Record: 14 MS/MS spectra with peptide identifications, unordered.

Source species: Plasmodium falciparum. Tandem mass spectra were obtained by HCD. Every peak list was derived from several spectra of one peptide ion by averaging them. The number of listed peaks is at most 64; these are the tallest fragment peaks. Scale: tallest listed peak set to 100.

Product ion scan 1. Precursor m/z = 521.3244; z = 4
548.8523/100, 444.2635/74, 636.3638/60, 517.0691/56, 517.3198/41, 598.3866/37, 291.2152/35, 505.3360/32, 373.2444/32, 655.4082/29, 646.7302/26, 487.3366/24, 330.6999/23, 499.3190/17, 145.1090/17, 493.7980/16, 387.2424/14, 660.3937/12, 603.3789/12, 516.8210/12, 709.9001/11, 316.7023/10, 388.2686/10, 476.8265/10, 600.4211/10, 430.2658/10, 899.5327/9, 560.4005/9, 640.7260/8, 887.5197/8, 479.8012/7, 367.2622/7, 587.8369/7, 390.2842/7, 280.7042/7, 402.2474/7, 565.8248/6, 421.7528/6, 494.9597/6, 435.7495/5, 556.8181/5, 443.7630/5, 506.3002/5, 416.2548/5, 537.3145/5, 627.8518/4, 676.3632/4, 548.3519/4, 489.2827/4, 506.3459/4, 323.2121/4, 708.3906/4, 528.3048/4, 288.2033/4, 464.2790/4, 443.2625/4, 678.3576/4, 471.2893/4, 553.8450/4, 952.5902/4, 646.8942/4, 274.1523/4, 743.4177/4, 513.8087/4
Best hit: (+144.10)-EK(+144.10)NLNVSGPVRLPVK(+144.10) [0.99]
PTMs: an iTRAQ 4-plex tag on the N-terminus, an iTRAQ 4-plex tag on K2 and an iTRAQ 4-plex tag on K15
Monoisotopic mass: 2081.2686 Da
Matched intensity: 64%
Cleavages seen: 11 of 14
Fragment assignments:
291.2152	y1
390.2842	y2
487.3366	y3
600.4211	y4
476.8265	y7²⁺
505.3360	y8²⁺
548.8523	y9²⁺
598.3866	y10²⁺
655.4082	y11²⁺
274.1523	b1
660.3937	b3
330.6999	b3²⁺
387.2424	b4²⁺
887.5197	b5
444.2635	b5²⁺
493.7980	b6²⁺
537.3145	b7²⁺
565.8248	b8²⁺
494.9597	b11³⁺
646.8942	y11-NH3²⁺
435.7495	b5-NH3²⁺
528.3048	b7-H2O²⁺
556.8181	b8-H2O²⁺
516.8210	precursor-H2O⁴⁺
517.0691	precursor-NH3⁴⁺
145.1090	tag ion
517.3198	precursor-NH3⁴⁺ M+1

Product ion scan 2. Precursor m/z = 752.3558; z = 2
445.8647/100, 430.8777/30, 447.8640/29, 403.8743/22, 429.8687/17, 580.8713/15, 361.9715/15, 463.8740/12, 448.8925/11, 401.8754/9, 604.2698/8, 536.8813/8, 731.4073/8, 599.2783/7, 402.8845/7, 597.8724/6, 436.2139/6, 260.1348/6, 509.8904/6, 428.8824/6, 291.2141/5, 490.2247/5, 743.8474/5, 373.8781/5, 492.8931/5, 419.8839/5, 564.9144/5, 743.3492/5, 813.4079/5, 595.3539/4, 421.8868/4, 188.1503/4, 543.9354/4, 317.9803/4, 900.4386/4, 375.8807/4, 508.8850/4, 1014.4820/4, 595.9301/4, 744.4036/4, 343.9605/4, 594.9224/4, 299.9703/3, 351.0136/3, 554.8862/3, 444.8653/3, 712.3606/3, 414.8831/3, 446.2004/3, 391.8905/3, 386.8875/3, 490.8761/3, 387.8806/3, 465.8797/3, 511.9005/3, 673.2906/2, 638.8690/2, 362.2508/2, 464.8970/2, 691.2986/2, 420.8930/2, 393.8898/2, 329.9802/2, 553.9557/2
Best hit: (+144.10)-DTENSTLYSSSR [0.90]
PTMs: an iTRAQ 4-plex tag on the N-terminus
Monoisotopic mass: 1502.6971 Da
Matched intensity: 13%
Cleavages seen: 7 of 11
Fragment assignments:
436.2139	y4
599.2783	y5
712.3606	y6
813.4079	y7
900.4386	y8
1014.4820	y9
260.1348	b1
490.2247	b3
604.2698	b4
691.2986	b5
673.2906	b5-H2O
743.3492	precursor-H2O²⁺
743.8474	precursor-NH3²⁺

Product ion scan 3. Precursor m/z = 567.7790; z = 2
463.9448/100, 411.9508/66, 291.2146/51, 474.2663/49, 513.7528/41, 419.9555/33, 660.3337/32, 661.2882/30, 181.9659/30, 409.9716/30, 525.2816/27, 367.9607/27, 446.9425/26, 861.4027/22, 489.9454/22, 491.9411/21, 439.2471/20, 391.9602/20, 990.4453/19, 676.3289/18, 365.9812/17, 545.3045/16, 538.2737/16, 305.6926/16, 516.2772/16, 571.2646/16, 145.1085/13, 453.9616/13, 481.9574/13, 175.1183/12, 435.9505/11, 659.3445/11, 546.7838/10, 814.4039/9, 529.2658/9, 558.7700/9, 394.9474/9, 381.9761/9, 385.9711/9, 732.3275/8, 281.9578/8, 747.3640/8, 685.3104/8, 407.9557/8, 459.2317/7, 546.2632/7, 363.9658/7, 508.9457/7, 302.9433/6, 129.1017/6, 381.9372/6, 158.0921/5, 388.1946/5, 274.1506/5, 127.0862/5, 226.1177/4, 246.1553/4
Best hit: (+144.10)-ENASDALDR [0.99]
PTMs: an iTRAQ 4-plex tag on the N-terminus
Monoisotopic mass: 1133.5435 Da
Matched intensity: 20%
Cleavages seen: 7 of 8
Fragment assignments:
175.1183	y1
474.2663	y4
676.3289	y6
747.3640	y7
861.4027	y8
274.1506	b1
388.1946	b2
459.2317	b3
546.2632	b4
661.2882	b5
732.3275	b6
158.0921	y1-NH3
246.1553	a1
558.7700	precursor-H2O²⁺
145.1085	tag ion

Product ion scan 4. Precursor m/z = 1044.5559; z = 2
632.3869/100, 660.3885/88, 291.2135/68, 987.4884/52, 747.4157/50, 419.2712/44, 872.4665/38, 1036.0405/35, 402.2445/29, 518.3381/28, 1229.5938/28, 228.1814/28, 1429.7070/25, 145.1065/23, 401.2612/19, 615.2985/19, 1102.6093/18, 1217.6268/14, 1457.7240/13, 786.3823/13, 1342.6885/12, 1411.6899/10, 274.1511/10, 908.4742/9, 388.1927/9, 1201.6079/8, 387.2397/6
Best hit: (+144.10)-ENK(+144.10)PDDNQINNVQK(+144.10) [0.99]
PTMs: an iTRAQ 4-plex tag on the N-terminus, an iTRAQ 4-plex tag on K3 and an iTRAQ 4-plex tag on K14
Monoisotopic mass: 2087.0973 Da
Matched intensity: 79%
Cleavages seen: 11 of 13
Fragment assignments:
291.2135	y1
419.2712	y2
518.3381	y3
632.3869	y4
274.1511	b1
388.1927	b2
660.3885	b3
872.4665	b5
987.4884	b6
1229.5938	b8
615.2985	b8²⁺
1342.6885	b9
401.2612	y2-H2O
402.2445	y2-NH3
1411.6899	y11-NH3
1201.6079	a8
1036.0405	precursor-NH3²⁺
387.2397	int(NK(+144.10))
145.1065	tag ion

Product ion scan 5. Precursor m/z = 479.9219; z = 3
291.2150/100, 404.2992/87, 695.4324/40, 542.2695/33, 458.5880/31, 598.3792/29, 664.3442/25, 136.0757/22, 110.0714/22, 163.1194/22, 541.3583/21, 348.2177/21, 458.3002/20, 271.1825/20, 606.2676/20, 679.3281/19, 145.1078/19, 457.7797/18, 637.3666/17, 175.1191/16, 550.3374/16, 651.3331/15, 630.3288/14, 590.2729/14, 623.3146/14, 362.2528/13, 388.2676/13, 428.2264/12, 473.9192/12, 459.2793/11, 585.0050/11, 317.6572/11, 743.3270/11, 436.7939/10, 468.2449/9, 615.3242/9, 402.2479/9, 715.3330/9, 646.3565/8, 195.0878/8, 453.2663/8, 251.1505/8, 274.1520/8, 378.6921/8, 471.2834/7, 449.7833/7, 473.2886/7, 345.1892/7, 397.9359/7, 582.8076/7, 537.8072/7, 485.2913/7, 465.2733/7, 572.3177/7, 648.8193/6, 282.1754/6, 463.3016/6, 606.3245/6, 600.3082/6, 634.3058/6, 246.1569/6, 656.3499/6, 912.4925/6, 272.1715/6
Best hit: (+144.10)-EAM(+15.99)NHPGHLK(+144.10) [0.99]
PTMs: an iTRAQ 4-plex tag on the N-terminus, oxidation on M3 and an iTRAQ 4-plex tag on K10
Monoisotopic mass: 1436.7438 Da
Matched intensity: 55%
Cleavages seen: 8 of 9
Fragment assignments:
291.2150	y1
404.2992	y2
541.3583	y3
271.1825	y3²⁺
598.3792	y4
695.4324	y5
348.2177	y5²⁺
582.8076	y9²⁺
274.1520	b1
345.1892	b2
606.2676	b4
743.3270	b5
428.2264	b3-CH4SO
542.2695	b4-CH4SO
679.3281	b5-CH4SO
246.1569	a1
715.3330	a5
458.5880	precursor-CH4SO³⁺
473.9192	precursor-H2O³⁺
195.0878	int(GH)
251.1505	int(HL)
110.0714	Imm-H
145.1078	tag ion

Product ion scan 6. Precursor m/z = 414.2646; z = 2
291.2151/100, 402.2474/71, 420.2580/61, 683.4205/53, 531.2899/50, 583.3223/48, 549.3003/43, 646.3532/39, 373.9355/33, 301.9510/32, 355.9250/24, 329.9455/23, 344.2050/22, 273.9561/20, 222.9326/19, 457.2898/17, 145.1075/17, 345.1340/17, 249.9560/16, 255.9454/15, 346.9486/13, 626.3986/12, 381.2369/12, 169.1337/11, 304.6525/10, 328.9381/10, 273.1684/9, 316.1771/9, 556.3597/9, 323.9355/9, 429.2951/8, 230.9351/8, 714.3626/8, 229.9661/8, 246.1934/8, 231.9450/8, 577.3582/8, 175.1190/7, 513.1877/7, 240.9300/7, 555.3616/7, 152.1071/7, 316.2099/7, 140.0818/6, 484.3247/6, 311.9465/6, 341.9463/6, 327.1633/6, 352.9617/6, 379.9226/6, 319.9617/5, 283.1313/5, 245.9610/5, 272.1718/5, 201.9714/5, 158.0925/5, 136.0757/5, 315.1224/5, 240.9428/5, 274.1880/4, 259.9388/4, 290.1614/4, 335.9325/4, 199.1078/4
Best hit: (+144.10)-GAALVPR [0.90]
PTMs: an iTRAQ 4-plex tag on the N-terminus
Monoisotopic mass: 826.5147 Da
Matched intensity: 13%
Cleavages seen: 6 of 6
Fragment assignments:
175.1190	y1
272.1718	y2
484.3247	y4
555.3616	y5
626.3986	y6
273.1684	b2
344.2050	b3
457.2898	b4
556.3597	b5
158.0925	y1-NH3
316.2099	a3
429.2951	a4
145.1075	tag ion

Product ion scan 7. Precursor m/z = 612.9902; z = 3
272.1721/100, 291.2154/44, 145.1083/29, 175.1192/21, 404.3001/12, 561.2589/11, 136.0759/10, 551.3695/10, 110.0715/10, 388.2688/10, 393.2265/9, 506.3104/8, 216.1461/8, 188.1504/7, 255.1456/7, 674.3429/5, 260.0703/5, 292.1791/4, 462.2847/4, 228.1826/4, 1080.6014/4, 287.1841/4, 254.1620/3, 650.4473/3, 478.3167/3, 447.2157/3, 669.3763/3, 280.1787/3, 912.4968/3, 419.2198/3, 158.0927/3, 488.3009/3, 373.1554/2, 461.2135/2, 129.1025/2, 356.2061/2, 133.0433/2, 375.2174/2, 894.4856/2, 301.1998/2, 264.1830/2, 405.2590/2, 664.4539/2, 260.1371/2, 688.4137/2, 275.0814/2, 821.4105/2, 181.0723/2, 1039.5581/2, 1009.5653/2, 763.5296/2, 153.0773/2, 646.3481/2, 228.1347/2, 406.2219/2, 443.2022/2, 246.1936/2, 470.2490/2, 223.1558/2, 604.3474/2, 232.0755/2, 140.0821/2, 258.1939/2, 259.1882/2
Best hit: (+144.10)-DNSMTSYMLSK(+144.10)K(+144.10) [0.90]
PTMs: an iTRAQ 4-plex tag on the N-terminus, an iTRAQ 4-plex tag on K11 and an iTRAQ 4-plex tag on K12
Monoisotopic mass: 1835.9487 Da
Matched intensity: 22%
Cleavages seen: 5 of 11
Fragment assignments:
291.2154	y1
650.4473	y3
763.5296	y4
260.1371	b1
461.2135	b3
443.2022	b3-H2O
136.0759	Imm-Y
145.1083	tag ion

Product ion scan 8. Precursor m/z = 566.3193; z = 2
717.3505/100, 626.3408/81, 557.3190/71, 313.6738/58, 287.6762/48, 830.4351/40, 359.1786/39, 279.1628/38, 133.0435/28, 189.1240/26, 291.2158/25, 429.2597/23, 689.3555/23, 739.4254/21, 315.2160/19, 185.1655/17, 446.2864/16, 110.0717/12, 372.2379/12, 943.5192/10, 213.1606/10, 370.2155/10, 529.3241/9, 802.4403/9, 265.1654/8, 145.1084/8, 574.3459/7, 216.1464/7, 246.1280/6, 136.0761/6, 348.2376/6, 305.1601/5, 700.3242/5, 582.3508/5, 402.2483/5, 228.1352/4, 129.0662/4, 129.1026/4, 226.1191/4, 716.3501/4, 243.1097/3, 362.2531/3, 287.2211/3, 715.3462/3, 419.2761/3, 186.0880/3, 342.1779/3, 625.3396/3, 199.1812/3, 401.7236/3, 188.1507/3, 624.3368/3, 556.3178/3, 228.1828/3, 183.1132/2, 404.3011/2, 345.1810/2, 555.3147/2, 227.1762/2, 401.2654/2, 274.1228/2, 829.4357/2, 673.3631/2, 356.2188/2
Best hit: (+144.10)-AVGGQC(+57.02)ILVA [0.99]
PTMs: an iTRAQ 4-plex tag on the N-terminus and carbamidomethylation on C6
Monoisotopic mass: 1130.6240 Da
Matched intensity: 45%
Cleavages seen: 8 of 9
Fragment assignments:
189.1240	y2
216.1464	b1
315.2160	b2
372.2379	b3
429.2597	b4
557.3190	b5
717.3505	b6
830.4351	b7
943.5192	b8
700.3242	b6-NH3
188.1507	a1
287.2211	a2
401.2654	a4
529.3241	a5
689.3555	a6
802.4403	a7
243.1097	int(GGQ)
342.1779	int(VGGQ)
133.0435	Imm-C(cam)
145.1084	tag ion

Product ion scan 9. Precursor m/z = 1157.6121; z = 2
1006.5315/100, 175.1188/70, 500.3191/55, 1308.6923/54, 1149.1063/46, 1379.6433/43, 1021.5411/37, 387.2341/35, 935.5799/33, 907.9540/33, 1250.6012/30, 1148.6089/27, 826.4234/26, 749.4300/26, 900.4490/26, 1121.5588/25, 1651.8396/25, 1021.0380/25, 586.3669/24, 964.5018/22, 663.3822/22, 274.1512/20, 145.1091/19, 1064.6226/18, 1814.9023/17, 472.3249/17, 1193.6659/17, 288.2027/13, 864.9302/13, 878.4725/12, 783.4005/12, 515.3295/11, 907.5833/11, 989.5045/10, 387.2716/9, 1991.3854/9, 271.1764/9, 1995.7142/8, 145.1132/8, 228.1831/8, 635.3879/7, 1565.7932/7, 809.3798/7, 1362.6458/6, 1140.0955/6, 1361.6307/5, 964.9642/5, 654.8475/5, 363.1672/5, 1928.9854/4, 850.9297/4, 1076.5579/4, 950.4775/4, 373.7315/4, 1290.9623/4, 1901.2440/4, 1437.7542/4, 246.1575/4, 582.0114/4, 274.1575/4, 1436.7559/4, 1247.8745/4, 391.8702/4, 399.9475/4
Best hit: (+144.10)-ELLYK(+144.10)EEDQEYAQVLR [0.99]
PTMs: an iTRAQ 4-plex tag on the N-terminus and an iTRAQ 4-plex tag on K5
Monoisotopic mass: 2313.2096 Da
Matched intensity: 89%
Cleavages seen: 15 of 15
Fragment assignments:
175.1188	y1
288.2027	y2
387.2716	y3
515.3295	y4
586.3669	y5
749.4300	y6
878.4725	y7
1006.5315	y8
1121.5588	y9
1250.6012	y10
1379.6433	y11
1651.8396	y12
826.4234	y12²⁺
1814.9023	y13
907.9540	y13²⁺
1021.0380	y15²⁺
274.1512	b1
387.2341	b2
500.3191	b3
663.3822	b4
935.5799	b5
1064.6226	b6
1193.6659	b7
1308.6923	b8
654.8475	b8²⁺
1436.7559	b9
1565.7932	b10
783.4005	b10²⁺
864.9302	b11²⁺
900.4490	b12²⁺
271.1764	y2-NH3
989.5045	y8-NH3
1361.6307	y11-H2O
246.1575	a1
472.3249	a3
635.3879	a4
907.5833	a5
1148.6089	precursor-H2O²⁺
1149.1063	precursor-NH3²⁺
363.1672	int(YAQ)
145.1091	tag ion
1021.5411	y15²⁺ M+1
1362.6458	y11-H2O M+1
1437.7542	b9 M+1

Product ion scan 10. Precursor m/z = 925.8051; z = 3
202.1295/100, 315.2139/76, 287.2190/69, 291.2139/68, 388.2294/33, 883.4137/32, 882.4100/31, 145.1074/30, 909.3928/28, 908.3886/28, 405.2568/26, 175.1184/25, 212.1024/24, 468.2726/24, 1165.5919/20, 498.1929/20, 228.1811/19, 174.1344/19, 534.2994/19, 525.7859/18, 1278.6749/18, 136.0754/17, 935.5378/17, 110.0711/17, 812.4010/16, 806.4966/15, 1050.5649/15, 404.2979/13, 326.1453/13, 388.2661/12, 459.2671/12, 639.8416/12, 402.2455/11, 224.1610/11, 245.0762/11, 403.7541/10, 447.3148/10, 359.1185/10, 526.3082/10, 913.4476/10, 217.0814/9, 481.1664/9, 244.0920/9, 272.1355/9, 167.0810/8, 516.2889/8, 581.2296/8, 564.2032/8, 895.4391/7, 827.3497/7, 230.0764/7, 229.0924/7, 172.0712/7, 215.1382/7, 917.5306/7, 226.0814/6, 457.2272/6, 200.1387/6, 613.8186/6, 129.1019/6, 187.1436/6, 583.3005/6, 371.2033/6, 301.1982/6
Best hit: (+144.10)-GIPNNGDTIDENIIDDEK(+144.10)ENK(+144.10) [0.99]
PTMs: an iTRAQ 4-plex tag on the N-terminus, an iTRAQ 4-plex tag on K18 and an iTRAQ 4-plex tag on K21
Monoisotopic mass: 2774.3936 Da
Matched intensity: 71%
Cleavages seen: 13 of 20
Fragment assignments:
291.2139	y1
405.2568	y2
534.2994	y3
806.4966	y4
403.7541	y4²⁺
935.5378	y5
468.2726	y5²⁺
1050.5649	y6
525.7859	y6²⁺
1165.5919	y7
583.3005	y7²⁺
1278.6749	y8
639.8416	y8²⁺
202.1295	b1
315.2139	b2
526.3082	b4
812.4010	b7
913.4476	b8
388.2294	y2-NH3
516.2889	y3-H2O
917.5306	y5-H2O
459.2671	y5-H2O²⁺
895.4391	b8-H2O
174.1344	a1
287.2190	a2
172.0712	int(NG)
187.1436	int(TI-CO)
212.1024	int(PN)
215.1382	int(TI)
217.0814	int(DT)
226.0814	int(EN-H2O)
229.0924	int(NN)
244.0920	int(EN)
245.0762	int(DE)
326.1453	int(PNN)
359.1185	int(DEN)
402.2455	int(EK(+144.10))
457.2272	int(IIDD)
498.1929	int(PNNGD)
145.1074	tag ion

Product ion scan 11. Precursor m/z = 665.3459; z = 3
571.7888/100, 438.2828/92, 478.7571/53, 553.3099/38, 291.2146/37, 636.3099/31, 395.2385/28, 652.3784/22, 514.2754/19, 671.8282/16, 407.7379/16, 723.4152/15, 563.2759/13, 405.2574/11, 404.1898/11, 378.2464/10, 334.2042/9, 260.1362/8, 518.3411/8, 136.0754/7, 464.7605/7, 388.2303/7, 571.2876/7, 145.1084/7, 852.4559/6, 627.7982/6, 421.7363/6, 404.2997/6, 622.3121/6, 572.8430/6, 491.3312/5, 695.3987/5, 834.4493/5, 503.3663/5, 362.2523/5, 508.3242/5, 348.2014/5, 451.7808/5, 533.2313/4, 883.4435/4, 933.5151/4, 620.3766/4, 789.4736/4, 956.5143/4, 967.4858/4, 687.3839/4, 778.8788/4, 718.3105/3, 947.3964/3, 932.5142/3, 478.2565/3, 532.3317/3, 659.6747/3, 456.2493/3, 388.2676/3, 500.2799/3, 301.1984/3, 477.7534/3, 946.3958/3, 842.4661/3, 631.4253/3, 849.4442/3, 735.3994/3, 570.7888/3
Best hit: (+144.10)-DK(+144.10)YFNADEAVDFK(+144.10) [0.99]
PTMs: an iTRAQ 4-plex tag on the N-terminus, an iTRAQ 4-plex tag on K2 and an iTRAQ 4-plex tag on K13
Monoisotopic mass: 1993.0158 Da
Matched intensity: 70%
Cleavages seen: 12 of 12
Fragment assignments:
291.2146	y1
438.2828	y2
553.3099	y3
652.3784	y4
723.4152	y5
852.4559	y6
967.4858	y7
260.1362	b1
532.3317	b2
695.3987	b3
348.2014	b3²⁺
842.4661	b4
421.7363	b4²⁺
956.5143	b5
478.7571	b5²⁺
514.2754	b6²⁺
571.7888	b7²⁺
636.3099	b8²⁺
671.8282	b9²⁺
778.8788	b11²⁺
834.4493	y6-H2O
563.2759	b7-NH3²⁺
627.7982	b8-NH3²⁺
659.6747	precursor-NH3³⁺
136.0754	Imm-Y
145.1084	tag ion

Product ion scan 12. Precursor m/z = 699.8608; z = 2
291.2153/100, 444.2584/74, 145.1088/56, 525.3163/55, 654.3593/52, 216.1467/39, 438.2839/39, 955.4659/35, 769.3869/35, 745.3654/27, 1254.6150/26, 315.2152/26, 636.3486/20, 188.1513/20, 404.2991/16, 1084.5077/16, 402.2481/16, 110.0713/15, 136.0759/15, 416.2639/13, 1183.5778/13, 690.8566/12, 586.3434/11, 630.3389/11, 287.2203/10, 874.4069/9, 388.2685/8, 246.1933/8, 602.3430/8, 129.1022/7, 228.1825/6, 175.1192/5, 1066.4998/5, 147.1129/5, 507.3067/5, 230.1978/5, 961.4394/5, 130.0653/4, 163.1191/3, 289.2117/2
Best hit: (+144.10)-AVEWDESFK(+144.10) [0.99]
PTMs: an iTRAQ 4-plex tag on the N-terminus and an iTRAQ 4-plex tag on K9
Monoisotopic mass: 1397.7071 Da
Matched intensity: 82%
Cleavages seen: 8 of 8
Fragment assignments:
291.2153	y1
438.2839	y2
525.3163	y3
654.3593	y4
769.3869	y5
955.4659	y6
1084.5077	y7
1183.5778	y8
216.1467	b1
315.2152	b2
444.2584	b3
630.3389	b4
745.3654	b5
874.4069	b6
961.4394	b7
507.3067	y3-H2O
636.3486	y4-H2O
1066.4998	y7-H2O
188.1513	a1
287.2203	a2
416.2639	a3
602.3430	a4
690.8566	precursor-H2O²⁺
145.1088	tag ion

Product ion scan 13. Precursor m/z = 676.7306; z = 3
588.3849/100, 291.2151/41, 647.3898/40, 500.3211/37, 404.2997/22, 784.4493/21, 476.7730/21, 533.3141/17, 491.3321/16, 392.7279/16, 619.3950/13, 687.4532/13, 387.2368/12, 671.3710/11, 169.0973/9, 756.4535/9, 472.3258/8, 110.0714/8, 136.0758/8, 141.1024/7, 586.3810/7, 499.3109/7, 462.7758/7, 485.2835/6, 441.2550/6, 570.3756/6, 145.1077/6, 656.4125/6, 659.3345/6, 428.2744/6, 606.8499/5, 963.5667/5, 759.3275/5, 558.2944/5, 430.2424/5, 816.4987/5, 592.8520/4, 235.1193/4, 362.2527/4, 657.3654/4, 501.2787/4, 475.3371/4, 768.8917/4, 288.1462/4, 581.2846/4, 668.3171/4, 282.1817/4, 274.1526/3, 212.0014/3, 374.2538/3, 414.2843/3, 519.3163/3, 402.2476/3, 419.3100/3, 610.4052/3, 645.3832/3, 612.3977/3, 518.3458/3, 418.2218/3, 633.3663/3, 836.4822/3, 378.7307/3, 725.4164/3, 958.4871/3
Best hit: (+144.10)-ELLFHPALFEVPSLK(+144.10) [0.99]
PTMs: an iTRAQ 4-plex tag on the N-terminus and an iTRAQ 4-plex tag on K15
Monoisotopic mass: 2027.1699 Da
Matched intensity: 77%
Cleavages seen: 14 of 14
Fragment assignments:
291.2151	y1
404.2997	y2
491.3321	y3
588.3849	y4
687.4532	y5
816.4987	y6
963.5667	y7
274.1526	b1
387.2368	b2
500.3211	b3
647.3898	b4
784.4493	b5
392.7279	b5²⁺
441.2550	b6²⁺
476.7730	b7²⁺
533.3141	b8²⁺
606.8499	b9²⁺
671.3710	b10²⁺
570.3756	y4-H2O
472.3258	a3
619.3950	a4
756.4535	a5
141.1024	int(PA-CO)
169.0973	int(PA)
235.1193	int(HP)
282.1817	int(PAL)
558.2944	int(PALFE)
657.3654	int(PALFEV)
110.0714	Imm-H
145.1077	tag ion

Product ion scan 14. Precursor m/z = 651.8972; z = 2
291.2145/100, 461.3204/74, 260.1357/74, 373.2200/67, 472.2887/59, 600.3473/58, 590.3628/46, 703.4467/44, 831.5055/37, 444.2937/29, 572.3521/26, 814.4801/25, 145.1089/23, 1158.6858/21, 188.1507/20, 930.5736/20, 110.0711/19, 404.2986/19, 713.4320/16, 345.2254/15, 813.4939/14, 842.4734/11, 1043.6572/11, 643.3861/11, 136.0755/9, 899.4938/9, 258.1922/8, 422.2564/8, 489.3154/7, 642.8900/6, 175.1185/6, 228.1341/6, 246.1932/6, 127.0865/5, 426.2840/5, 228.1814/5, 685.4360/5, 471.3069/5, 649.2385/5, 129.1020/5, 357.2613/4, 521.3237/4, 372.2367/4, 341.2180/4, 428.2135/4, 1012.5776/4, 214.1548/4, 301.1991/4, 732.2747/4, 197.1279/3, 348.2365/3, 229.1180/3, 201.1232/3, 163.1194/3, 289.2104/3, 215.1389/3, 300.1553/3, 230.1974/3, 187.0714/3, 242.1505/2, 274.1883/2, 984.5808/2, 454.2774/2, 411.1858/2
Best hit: (+144.10)-DLVQLEGIK(+144.10) [0.99]
PTMs: an iTRAQ 4-plex tag on the N-terminus and an iTRAQ 4-plex tag on K9
Monoisotopic mass: 1301.7798 Da
Matched intensity: 82%
Cleavages seen: 8 of 8
Fragment assignments:
291.2145	y1
404.2986	y2
461.3204	y3
590.3628	y4
703.4467	y5
831.5055	y6
930.5736	y7
1043.6572	y8
260.1357	b1
373.2200	b2
472.2887	b3
600.3473	b4
713.4320	b5
842.4734	b6
899.4938	b7
1012.5776	b8
274.1883	y1-NH3
572.3521	y4-H2O
685.4360	y5-H2O
813.4939	y6-H2O
814.4801	y6-NH3
454.2774	b3-H2O
345.2254	a2
444.2937	a3
984.5808	a8
642.8900	precursor-H2O²⁺
643.3861	precursor-NH3²⁺
187.0714	int(EG)
214.1548	int(QL-CO)
228.1341	int(VQ)
242.1505	int(QL)
300.1553	int(LEG)
341.2180	int(LVQ)
428.2135	int(QLEG)
145.1089	tag ion